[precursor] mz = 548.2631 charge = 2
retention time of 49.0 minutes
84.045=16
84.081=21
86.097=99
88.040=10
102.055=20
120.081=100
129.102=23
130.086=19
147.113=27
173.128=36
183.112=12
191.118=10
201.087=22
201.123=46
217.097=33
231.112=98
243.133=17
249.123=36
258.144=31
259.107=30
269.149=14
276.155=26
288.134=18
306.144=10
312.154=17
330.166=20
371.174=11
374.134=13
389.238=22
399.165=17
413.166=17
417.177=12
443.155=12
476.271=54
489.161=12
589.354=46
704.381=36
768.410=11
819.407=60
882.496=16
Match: EFDDLSLEK (almost certain)
Chemical formula: C48H74N10O19
Calculated mass: 1094.5132 Da
Precursor mass error: -1.4 ppm
Backbone bonds with an ion: 7 of 8
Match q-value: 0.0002
From protein: Calcium-transporting ATPase (SMA1, Q27779)
Protein positions: 659-667
Protein's organism: Schistosoma mansoni
Measured neutral mass: 1094.512 Da
Order taken from the database: E1-F2
Assigned peaks: immonium E-H2O at 84.045 | immonium K-NH3 at 84.081 | immonium L/I at 86.097 | immonium D at 88.040 | a1 at 102.055 | immonium F at 120.081 | y1-H2O at 129.102 | y1-NH3 at 130.086 | y1 at 147.113 | internal-LS-CO at 173.128 | internal-LS-H2O at 183.112 | internal-LS at 201.123 | internal-LE at 243.133 | a2 at 249.123 | y2-H2O at 258.144 | b2-H2O at 259.107 | y2 at 276.155 | internal-SLE-H2O at 312.154 | internal-SLE at 330.166 | b3-H2O at 374.134 | y3 at 389.238 | y4 at 476.271 | b4-H2O at 489.161 | y5 at 589.354 | y6 at 704.381 | y7 at 819.407

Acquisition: Material from Schistosoma mansoni was analysed. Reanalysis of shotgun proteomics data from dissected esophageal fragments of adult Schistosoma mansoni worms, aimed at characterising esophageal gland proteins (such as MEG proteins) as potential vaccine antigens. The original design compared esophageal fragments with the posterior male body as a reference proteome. Protease: trypsin. The mass spectrometer was Q Exactive HF.